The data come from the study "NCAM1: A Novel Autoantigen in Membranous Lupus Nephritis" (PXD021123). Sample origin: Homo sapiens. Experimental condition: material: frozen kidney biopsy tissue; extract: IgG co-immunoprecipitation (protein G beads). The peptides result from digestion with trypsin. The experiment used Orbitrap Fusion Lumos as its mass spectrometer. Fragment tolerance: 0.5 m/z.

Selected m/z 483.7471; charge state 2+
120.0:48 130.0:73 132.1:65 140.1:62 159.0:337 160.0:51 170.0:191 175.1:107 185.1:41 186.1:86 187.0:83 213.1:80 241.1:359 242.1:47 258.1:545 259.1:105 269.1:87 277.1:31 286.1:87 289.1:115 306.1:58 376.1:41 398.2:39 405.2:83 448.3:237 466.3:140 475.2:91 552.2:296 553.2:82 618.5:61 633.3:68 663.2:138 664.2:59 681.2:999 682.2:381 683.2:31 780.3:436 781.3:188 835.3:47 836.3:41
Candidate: WVEFVMR, probability 99%
Mods: none
Elemental formula: C46H67N11O10S
Explained intensity: 61%
Backbone bonds with an ion: 6 of 6
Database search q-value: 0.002
Cleavage: one end was not made by the enzyme
Residues whose order the peaks leave open: none
Assignments:
ion	m/z
y5	681.2
a2	258.1
y6	780.3
y5 isotope	682.2
y4	552.2
y6 isotope	781.3
y5-18	663.2
y2-17	289.1
y1	175.1
b2	286.1
b2-17	269.1
y3	405.2
y4 isotope	553.2
a5	633.3
y2	306.1
Imm-F	120.0
b3-17	398.2